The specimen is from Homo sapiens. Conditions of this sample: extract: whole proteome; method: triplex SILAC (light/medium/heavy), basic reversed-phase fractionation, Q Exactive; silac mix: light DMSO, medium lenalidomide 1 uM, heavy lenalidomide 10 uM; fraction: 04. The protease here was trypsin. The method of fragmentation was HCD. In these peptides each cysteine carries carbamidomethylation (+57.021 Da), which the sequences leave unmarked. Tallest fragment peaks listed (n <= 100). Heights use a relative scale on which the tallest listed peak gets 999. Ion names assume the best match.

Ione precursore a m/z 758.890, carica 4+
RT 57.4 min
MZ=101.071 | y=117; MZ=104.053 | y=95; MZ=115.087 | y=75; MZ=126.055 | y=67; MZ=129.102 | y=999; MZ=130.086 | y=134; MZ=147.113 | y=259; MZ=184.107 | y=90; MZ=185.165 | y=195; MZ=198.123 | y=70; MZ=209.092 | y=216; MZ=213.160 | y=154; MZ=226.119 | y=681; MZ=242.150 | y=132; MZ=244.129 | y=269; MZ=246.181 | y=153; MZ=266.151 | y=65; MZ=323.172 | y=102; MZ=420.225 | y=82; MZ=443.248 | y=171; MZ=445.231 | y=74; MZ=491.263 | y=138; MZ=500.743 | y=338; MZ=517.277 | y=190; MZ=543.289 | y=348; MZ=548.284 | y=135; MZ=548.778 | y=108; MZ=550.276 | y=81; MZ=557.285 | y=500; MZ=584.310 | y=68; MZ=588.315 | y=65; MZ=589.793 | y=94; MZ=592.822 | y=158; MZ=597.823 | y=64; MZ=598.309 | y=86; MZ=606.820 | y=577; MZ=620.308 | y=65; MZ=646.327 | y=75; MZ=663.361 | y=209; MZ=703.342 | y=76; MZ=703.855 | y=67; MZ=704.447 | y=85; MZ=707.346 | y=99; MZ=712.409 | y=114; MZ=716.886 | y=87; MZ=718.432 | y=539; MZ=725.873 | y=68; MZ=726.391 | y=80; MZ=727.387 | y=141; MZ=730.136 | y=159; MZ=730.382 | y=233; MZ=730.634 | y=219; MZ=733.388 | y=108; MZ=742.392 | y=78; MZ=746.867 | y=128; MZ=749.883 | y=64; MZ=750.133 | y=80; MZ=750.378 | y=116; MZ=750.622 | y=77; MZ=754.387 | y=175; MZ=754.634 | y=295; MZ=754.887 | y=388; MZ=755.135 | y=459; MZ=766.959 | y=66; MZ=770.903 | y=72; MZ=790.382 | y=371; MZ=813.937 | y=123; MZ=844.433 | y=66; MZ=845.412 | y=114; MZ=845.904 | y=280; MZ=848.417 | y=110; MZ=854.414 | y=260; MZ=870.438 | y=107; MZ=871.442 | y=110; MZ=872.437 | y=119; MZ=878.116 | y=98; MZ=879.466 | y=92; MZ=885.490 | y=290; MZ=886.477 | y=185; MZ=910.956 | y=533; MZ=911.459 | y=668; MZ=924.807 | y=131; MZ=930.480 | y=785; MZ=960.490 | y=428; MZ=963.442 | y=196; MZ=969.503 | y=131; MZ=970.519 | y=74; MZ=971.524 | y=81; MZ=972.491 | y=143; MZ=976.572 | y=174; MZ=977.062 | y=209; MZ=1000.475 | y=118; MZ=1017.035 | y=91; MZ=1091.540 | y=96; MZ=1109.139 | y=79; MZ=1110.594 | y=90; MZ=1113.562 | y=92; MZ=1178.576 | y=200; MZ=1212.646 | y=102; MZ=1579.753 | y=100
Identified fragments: 101.07: immonium Q | 104.05: immonium M | 129.10: y1-H2O | 130.09: y1-NH3 | 147.11: y1 | 185.17: internal IV-CO | 213.16: internal IV | 226.12: b2-H2O | 242.15: internal QI | 244.13: b2 | 246.18: y2 | 491.26: y4 | 500.74: b9²⁺ | 543.29: b15³⁺ | 548.28: b10-H2O²⁺ | 548.78: b10-NH3²⁺ | 557.29: b10²⁺ | 589.79: y10²⁺ | 597.82: b11-H2O²⁺ | 598.31: b11-NH3²⁺ | 606.82: b11²⁺ | 620.31: y5 | 646.33: y11²⁺ | 663.36: b12²⁺ | 703.34: y13²⁺ | 727.39: b13²⁺ | 730.14: y27⁴⁺ | 730.38: y27⁴⁺ 13C | 730.63: y27⁴⁺ 13C2 | 733.39: y6 | 746.87: y14²⁺ | 754.39: prec-H2O⁴⁺ | 754.63: prec-NH3⁴⁺ | 754.89: prec-NH3⁴⁺ 13C | 755.14: prec-NH3⁴⁺ 13C2 | 770.90: b14²⁺ | 790.38: y15²⁺ | 845.41: y16-H2O²⁺ | 845.90: y16-NH3²⁺ | 848.42: y7 | 854.41: y16²⁺ | 871.44: b17²⁺ | 910.96: y17²⁺ | 911.46: y25³⁺ | 930.48: y26³⁺ | 960.49: y18²⁺ | 963.44: y8 | 972.49: a9 | 1000.48: b9 | 1017.04: y19²⁺ | 1091.54: y9 | 1113.56: b10 | 1178.58: y10 | 1212.65: b11 | 1579.75: y15
Candidate: DKGTGREQQIVIQSSGGLSKDDIENMVK
Conf.: 0.99
Other contenders: nothing close
Modifications: none | Intensity explained: 72%